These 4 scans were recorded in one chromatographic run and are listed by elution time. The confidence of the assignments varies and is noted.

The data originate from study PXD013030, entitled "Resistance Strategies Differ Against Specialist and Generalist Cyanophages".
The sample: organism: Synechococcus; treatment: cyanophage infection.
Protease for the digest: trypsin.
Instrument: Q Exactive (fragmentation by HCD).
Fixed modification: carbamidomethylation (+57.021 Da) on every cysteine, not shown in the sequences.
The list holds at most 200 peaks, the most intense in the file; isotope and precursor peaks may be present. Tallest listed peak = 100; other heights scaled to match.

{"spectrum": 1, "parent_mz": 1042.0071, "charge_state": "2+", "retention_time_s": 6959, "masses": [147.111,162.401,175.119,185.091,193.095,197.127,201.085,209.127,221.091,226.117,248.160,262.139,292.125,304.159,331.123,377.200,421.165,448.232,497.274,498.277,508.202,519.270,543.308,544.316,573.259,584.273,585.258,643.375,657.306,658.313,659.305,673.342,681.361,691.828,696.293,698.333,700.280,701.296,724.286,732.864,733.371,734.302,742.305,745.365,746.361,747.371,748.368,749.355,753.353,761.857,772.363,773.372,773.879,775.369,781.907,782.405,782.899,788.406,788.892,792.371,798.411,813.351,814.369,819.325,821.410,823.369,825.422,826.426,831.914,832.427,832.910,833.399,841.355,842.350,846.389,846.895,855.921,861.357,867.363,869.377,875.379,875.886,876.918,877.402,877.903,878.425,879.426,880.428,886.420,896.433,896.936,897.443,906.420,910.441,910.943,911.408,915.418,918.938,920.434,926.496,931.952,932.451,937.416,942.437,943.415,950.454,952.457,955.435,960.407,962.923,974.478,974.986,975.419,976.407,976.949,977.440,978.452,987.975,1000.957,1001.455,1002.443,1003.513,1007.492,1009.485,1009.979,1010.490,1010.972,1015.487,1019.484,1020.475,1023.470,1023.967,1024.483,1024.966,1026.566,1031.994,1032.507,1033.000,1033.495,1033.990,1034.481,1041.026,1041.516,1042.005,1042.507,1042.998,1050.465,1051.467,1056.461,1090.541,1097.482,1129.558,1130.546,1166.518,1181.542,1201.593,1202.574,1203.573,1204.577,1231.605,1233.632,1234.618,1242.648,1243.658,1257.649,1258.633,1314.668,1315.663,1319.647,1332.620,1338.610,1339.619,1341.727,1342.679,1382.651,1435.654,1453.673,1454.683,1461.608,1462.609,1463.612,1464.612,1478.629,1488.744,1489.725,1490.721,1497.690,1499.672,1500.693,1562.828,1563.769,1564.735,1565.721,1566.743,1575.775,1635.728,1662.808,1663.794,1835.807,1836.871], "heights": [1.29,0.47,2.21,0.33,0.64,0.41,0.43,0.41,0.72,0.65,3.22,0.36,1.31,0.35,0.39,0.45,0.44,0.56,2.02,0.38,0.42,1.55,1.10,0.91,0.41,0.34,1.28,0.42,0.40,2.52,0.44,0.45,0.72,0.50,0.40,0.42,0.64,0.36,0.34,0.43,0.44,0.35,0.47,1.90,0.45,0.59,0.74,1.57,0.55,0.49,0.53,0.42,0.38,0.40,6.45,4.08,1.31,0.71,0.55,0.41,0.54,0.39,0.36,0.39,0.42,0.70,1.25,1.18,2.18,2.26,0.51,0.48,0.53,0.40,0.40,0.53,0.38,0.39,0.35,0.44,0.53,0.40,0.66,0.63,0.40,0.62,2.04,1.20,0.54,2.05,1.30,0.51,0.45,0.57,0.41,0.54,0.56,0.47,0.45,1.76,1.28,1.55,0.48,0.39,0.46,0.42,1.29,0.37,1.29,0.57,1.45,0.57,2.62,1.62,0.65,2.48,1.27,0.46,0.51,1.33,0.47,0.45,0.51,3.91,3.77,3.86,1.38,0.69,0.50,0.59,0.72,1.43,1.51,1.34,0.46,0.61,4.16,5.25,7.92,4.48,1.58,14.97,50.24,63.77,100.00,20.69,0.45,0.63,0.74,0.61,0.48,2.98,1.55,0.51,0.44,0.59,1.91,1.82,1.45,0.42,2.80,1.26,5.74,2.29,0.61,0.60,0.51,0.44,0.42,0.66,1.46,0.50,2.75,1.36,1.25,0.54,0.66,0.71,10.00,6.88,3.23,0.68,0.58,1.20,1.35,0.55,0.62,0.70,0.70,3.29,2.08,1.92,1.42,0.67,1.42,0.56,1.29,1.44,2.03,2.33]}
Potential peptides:
* GYAESSFVLNNRPEAAETK	0.99
Fragment annotation:
1042.507	prec^2+i
1042.005	prec^2
1033.495	prec-17^2
1242.648	y11
1033.990	prec-17^2+i
248.160	y2
1129.558	y10
1341.727	y12
1243.658	y11+i
831.914	y15^2
896.433	y16^2
1835.807	b17
1564.735	b14
745.365	y7
519.270	y5
932.451	y17^2+i
1338.610	b12
1575.775	y14
292.125	b3
896.936	y16^2+i
1662.808	y15
147.111	y1
931.952	y17^2
1488.744	y13
221.091	b2
788.406	y14^2
823.369	b8-18
193.095	a2
1051.467	b10-17
448.232	y4
1635.728	b15
841.355	b8
897.443	y16^2+2i
1339.619	b12+i
742.305	b7
377.200	y3
1050.465	b10-18
421.165	b4
508.202	b5
498.277	int LNNR
724.286	b7-18

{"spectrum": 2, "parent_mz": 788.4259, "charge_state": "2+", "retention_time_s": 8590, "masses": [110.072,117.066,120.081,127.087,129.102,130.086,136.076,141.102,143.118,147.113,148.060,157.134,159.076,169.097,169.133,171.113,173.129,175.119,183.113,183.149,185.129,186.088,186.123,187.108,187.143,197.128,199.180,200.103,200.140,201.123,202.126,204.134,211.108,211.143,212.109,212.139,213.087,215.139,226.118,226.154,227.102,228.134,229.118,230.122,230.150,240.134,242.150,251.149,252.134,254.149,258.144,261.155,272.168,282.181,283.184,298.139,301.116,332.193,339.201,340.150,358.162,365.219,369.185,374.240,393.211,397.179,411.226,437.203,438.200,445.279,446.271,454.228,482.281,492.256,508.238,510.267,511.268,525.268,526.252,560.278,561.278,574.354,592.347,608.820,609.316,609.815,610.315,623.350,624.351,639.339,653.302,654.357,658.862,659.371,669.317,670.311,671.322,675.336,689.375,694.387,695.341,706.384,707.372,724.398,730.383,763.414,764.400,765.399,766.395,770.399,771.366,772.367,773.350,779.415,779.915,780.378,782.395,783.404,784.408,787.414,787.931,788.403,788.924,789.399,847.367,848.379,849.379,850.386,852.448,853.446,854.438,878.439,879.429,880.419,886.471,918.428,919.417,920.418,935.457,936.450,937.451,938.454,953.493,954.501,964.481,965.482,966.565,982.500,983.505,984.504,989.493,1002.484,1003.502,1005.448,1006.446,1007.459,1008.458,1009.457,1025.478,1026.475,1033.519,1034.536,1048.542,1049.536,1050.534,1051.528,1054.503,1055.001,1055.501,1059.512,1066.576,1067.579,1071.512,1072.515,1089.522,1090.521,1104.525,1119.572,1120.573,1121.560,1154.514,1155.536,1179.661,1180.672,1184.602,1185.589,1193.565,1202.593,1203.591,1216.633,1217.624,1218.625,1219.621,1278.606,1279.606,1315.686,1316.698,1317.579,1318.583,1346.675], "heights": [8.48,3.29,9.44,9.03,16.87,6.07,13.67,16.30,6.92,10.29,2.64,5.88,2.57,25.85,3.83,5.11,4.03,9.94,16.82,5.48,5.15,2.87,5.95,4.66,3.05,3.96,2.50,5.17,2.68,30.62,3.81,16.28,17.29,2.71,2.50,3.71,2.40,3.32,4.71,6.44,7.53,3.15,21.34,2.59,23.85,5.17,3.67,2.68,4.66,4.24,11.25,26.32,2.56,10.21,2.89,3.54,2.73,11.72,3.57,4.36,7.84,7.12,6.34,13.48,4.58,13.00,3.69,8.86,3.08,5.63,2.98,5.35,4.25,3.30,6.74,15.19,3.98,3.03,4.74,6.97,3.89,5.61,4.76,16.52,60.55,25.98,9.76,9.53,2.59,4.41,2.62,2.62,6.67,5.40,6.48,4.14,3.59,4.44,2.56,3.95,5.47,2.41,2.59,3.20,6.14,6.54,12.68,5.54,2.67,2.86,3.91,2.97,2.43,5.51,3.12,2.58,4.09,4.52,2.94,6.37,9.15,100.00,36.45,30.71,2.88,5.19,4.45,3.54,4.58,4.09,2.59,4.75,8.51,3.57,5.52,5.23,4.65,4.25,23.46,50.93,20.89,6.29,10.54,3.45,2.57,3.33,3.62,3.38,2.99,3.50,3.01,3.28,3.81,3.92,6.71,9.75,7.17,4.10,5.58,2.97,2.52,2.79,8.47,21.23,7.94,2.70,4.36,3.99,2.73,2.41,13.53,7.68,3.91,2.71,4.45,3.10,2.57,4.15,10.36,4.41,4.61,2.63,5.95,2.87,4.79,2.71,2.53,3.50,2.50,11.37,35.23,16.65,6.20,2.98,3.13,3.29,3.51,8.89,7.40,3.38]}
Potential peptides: unidentified

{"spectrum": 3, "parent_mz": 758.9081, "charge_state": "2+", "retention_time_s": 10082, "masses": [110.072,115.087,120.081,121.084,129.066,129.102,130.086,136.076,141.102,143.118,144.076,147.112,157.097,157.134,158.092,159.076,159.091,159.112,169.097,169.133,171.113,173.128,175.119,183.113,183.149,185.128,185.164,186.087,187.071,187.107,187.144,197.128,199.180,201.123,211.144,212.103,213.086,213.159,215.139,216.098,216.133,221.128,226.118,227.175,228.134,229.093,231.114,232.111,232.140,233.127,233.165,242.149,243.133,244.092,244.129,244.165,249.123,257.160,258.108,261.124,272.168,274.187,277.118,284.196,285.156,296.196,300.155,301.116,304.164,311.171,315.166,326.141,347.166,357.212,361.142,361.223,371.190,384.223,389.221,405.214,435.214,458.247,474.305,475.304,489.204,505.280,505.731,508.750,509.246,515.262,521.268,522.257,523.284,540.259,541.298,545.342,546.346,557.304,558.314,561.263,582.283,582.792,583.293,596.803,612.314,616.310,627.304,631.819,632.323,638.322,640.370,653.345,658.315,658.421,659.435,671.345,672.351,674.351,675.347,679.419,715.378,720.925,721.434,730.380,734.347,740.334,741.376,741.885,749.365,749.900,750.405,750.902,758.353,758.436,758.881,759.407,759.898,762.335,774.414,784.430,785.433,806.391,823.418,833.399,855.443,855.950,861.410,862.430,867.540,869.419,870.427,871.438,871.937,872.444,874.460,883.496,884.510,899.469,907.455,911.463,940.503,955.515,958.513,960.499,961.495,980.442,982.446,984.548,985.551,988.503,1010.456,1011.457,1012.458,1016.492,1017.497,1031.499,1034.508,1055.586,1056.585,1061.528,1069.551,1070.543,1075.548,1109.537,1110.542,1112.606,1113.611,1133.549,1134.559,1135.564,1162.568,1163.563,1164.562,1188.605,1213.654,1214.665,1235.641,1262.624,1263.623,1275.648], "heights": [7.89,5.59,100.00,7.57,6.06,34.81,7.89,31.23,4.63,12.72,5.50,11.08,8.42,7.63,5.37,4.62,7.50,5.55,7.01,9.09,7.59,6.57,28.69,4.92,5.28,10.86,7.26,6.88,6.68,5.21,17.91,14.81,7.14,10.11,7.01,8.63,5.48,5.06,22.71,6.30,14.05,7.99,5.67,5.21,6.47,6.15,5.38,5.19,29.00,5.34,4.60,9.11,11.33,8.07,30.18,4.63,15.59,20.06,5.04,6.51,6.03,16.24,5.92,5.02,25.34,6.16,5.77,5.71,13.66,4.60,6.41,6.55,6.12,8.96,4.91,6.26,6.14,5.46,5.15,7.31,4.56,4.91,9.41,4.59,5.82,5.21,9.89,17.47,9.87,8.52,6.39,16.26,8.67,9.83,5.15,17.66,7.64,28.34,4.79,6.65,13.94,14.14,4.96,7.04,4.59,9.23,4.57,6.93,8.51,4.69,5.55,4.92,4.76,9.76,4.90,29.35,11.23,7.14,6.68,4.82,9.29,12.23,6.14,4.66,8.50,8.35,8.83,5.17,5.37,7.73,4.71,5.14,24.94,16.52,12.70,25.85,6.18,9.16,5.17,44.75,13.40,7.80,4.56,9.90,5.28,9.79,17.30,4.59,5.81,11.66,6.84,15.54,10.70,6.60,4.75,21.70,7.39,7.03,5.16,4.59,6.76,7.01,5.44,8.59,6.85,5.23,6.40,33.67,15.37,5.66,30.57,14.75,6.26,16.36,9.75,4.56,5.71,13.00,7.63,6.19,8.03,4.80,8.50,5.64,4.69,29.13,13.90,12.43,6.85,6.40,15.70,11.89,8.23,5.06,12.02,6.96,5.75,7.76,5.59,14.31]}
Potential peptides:
* GVFTGATVLNPLN(+0.98)GR	0.95
Fragment annotation:
120.081	immonium F
784.430	y7
129.102	a2
984.548	y9
671.345	y6
1112.606	y11
232.140	y2
175.119	y1
557.304	y5
883.496	y8
985.551	y9+i
1113.611	y11+i
304.164	b3
785.433	y7+i
1055.586	y10
1213.654	y12
672.351	y6+i
715.378	b8-18
616.310	b7-18
515.262	b6-18
157.097	b2
749.900	prec-18^2
1056.585	y10+i
121.084	immonium F+i
405.214	b4
1214.665	y12+i
347.166	y3
158.092	y1-17
750.902	prec-18^2+2i
750.405	prec-18^2+i

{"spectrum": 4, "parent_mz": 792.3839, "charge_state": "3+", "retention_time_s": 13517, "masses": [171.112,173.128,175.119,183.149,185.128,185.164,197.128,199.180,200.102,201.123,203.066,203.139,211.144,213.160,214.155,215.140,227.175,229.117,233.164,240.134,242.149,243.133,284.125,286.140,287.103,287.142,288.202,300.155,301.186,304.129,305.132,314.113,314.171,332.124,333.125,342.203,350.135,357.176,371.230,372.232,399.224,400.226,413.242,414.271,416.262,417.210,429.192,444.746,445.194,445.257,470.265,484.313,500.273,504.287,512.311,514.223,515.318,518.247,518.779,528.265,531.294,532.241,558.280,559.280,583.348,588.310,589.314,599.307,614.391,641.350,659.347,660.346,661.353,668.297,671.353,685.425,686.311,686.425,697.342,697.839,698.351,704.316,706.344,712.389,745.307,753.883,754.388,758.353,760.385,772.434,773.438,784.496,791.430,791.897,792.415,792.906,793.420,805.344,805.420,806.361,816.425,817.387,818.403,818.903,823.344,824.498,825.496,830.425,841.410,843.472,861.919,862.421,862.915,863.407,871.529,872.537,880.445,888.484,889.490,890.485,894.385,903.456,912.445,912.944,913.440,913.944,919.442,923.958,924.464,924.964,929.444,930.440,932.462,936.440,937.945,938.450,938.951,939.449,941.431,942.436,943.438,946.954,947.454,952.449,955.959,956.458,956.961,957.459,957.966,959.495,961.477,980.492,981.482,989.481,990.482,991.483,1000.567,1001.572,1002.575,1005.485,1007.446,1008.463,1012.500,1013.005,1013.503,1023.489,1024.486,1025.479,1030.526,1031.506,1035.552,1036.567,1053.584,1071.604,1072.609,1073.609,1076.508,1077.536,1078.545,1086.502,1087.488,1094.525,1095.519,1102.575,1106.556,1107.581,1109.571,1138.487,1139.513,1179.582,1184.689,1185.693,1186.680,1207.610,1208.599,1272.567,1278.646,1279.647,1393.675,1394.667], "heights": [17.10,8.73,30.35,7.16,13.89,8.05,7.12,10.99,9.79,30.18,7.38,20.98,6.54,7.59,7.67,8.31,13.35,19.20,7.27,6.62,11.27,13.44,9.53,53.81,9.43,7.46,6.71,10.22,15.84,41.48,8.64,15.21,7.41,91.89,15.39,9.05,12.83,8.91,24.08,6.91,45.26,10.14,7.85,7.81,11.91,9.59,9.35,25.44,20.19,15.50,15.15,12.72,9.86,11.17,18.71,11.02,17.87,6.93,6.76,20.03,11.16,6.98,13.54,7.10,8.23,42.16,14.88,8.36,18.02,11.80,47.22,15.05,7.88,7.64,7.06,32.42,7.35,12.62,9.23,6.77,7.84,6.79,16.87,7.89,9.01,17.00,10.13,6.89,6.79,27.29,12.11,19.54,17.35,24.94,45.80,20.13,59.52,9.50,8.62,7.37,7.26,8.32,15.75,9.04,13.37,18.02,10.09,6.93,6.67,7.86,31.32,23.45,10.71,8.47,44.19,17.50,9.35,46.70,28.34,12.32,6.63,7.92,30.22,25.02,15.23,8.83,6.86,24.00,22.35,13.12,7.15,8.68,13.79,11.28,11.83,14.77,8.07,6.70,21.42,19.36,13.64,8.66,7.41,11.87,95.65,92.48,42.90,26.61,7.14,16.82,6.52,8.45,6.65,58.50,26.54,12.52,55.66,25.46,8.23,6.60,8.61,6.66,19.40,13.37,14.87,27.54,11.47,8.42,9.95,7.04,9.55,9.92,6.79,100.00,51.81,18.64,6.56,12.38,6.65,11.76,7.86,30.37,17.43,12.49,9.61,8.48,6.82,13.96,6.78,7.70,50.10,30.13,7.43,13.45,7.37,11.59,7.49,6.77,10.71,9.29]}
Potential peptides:
* LAEDVIGSGEDWLGCLAGDQLR picked at isotope +1	0.99
Fragment annotation:
989.481	y9
659.347	y6
588.310	y5
175.119	y1
772.434	y7
990.482	y9+i
528.265	b5
660.346	y6+i
589.314	y5+i
185.128	b2
932.462	y8
991.483	y9+2i
1102.575	y10
773.438	y7+i
416.262	y3
641.350	b6
1086.502	b11
1272.567	b12
242.149	int LAG
531.294	y4
500.273	a5
429.192	b4
357.176	int DQL
661.353	y6+2i
314.171	b3
758.353	y13-17^2
288.202	y2